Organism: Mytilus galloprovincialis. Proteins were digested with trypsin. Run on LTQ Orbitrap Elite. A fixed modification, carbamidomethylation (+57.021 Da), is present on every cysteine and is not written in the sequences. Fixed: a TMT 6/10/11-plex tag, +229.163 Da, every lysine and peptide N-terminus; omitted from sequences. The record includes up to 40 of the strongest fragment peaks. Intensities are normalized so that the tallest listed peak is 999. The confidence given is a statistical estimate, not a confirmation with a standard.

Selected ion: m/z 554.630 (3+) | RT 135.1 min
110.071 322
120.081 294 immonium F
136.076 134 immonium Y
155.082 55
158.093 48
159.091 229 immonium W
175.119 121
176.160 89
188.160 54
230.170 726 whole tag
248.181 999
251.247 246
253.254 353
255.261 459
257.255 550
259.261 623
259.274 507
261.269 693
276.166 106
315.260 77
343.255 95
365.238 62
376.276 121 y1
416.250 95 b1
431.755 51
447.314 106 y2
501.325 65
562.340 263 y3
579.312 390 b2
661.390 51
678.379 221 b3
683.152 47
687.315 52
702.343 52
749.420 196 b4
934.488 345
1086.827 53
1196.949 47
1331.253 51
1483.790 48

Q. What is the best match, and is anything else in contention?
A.
  WYVAM[Oxidation]GFDAK (99%)

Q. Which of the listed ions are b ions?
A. b1, b2, b3 and b4.

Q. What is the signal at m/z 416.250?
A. The peak at m/z 416.250 is b1: the first residue (W), charge 1+.